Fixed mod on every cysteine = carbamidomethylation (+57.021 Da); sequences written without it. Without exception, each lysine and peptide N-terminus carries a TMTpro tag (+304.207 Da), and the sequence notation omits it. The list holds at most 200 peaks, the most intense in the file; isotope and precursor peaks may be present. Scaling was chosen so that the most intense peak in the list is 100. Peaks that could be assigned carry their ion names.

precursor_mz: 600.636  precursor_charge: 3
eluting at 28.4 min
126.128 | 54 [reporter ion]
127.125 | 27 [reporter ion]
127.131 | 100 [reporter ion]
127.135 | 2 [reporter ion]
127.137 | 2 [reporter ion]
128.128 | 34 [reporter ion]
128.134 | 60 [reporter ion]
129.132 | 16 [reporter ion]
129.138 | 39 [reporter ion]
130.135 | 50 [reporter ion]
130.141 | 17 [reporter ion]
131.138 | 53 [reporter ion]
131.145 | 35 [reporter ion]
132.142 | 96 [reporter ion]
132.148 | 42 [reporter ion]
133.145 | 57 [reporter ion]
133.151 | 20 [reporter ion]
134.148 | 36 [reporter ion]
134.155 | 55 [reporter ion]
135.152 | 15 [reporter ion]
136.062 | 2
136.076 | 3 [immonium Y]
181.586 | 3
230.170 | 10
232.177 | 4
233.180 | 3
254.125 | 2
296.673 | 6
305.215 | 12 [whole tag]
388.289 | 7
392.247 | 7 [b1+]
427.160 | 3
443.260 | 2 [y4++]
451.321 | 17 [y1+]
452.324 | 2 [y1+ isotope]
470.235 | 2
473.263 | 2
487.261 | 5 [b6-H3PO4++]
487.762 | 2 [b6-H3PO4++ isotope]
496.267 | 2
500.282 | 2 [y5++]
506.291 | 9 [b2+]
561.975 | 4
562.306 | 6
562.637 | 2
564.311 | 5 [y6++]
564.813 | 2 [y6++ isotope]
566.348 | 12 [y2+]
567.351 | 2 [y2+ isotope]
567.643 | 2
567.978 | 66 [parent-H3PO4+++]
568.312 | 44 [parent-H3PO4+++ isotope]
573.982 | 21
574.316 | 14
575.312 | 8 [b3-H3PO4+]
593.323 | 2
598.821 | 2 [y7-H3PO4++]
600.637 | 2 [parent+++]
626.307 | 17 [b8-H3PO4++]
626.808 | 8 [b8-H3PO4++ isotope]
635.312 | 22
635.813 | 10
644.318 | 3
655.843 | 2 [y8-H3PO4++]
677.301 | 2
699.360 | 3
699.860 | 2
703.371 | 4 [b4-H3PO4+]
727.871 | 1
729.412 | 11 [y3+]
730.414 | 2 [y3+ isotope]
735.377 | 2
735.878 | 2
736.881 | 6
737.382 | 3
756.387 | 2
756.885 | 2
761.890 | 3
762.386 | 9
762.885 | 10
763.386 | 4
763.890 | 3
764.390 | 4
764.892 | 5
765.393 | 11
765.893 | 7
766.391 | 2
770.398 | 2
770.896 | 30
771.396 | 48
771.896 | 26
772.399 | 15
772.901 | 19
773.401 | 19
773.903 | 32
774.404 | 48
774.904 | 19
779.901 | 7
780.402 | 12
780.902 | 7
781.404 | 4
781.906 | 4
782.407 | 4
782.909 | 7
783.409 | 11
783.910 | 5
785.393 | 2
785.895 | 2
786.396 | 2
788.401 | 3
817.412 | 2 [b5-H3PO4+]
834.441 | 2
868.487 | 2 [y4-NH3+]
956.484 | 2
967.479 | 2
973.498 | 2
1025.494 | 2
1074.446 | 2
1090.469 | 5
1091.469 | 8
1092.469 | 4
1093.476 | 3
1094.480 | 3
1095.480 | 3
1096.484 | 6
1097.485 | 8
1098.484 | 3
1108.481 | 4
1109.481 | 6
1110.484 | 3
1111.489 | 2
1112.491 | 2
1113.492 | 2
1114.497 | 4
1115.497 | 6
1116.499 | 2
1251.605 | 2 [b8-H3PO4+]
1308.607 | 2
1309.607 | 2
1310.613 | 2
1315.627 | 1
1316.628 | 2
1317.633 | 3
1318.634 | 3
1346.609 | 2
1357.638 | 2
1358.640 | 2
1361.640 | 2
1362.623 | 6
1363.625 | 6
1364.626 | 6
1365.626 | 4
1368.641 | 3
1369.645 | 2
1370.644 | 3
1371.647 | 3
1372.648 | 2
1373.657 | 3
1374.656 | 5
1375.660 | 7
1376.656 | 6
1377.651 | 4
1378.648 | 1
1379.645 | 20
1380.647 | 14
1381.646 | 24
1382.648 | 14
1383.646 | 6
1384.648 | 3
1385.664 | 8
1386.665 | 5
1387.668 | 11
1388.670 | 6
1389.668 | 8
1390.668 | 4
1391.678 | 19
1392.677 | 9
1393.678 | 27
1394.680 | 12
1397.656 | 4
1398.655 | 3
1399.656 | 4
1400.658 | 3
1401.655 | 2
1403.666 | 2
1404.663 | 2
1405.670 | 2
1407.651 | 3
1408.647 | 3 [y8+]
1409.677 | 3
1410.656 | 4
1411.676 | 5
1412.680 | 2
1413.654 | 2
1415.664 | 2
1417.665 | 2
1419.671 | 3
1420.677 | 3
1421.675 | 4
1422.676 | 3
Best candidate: SNS[+79.9663]QNRYDK
Reliability: 99%
Chemical formula: C60[13C]14H121N18[15N]4O27P
Monoisotopic mass: 1798.8860 Da
Species: Plasmodium falciparum
Neutral mass: 1798.886 Da
Residues whose order the peaks leave open: none

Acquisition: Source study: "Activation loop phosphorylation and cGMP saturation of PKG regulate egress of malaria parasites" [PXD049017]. The biological material was derived from Plasmodium falciparum 3D7. Recorded for this sample: strain: 3D7; material: schizonts; treatment: compound 2 for 2 h then washout for 15 min; extract: phosphopeptides (SMOAC TiO2 and Fe-NTA), high pH reversed-phase fraction; tmt mix: PKG-GFP control, pkg T695A and pkg T695E lines (rapamycin treated), 3 biological x 2 technical replicates; fraction: 4. The enzyme used for digestion was trypsin. Instrument: Orbitrap Eclipse (fragmentation by HCD).